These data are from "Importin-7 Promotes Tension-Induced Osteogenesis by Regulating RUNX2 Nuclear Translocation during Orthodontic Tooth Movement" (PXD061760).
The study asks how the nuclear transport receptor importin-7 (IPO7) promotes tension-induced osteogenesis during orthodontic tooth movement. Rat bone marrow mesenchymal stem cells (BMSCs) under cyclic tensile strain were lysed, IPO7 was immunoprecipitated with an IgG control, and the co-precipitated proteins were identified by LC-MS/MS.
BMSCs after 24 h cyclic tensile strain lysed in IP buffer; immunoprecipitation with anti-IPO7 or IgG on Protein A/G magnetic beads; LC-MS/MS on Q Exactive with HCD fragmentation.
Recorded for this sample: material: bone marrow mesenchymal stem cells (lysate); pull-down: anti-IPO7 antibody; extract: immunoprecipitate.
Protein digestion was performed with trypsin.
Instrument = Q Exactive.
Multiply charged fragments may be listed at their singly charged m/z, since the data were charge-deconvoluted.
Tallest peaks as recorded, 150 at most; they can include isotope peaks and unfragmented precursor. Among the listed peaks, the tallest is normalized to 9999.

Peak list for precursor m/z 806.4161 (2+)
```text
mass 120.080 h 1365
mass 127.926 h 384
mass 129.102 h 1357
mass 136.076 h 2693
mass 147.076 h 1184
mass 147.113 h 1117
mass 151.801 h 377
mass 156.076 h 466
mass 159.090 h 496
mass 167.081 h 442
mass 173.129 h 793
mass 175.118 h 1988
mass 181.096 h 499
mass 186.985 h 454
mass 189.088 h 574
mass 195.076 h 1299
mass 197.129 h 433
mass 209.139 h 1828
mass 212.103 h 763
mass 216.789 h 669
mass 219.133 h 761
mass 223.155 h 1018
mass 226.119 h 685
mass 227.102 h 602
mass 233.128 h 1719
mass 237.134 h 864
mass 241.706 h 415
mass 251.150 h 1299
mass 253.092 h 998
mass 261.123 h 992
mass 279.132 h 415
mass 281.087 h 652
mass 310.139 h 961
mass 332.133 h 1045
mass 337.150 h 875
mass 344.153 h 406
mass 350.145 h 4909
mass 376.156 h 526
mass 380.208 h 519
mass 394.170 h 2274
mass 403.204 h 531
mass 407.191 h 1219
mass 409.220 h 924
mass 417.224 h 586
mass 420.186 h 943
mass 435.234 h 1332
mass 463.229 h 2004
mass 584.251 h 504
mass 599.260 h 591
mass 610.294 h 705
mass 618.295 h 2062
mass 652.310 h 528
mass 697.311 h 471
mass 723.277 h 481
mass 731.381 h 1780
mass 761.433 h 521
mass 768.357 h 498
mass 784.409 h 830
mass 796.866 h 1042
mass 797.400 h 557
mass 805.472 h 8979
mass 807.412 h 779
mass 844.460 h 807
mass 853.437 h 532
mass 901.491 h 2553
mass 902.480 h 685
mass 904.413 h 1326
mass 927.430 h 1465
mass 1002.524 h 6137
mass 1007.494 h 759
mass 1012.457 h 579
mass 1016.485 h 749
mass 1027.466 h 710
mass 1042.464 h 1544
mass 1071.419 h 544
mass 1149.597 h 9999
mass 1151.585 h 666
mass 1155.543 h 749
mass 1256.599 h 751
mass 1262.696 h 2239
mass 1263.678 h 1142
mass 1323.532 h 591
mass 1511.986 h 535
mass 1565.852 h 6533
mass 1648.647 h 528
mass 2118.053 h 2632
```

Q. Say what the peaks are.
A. y1 +R = 175.118 | y3 +NN = 403.204 | y6 +GGT = 618.295 | y7 +I = 731.381 | y8 +L = 844.460 | y9 +G = 901.491 | y10 +T = 1002.524 | y11 +F = 1149.597 | y12 +L = 1262.696 | b3 +PDH = 350.145 | b4 +L = 463.229 | b5 +F = 610.294 | b7 +TG = 768.357 | b2-H2O = 195.076 | b3-H2O = 332.133 | a4 = 435.234 | parent-H2O^2 = 797.400 | Imm-F = 120.080

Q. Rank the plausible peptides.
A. PDHLFTGLIGGTNNR, confident, 99%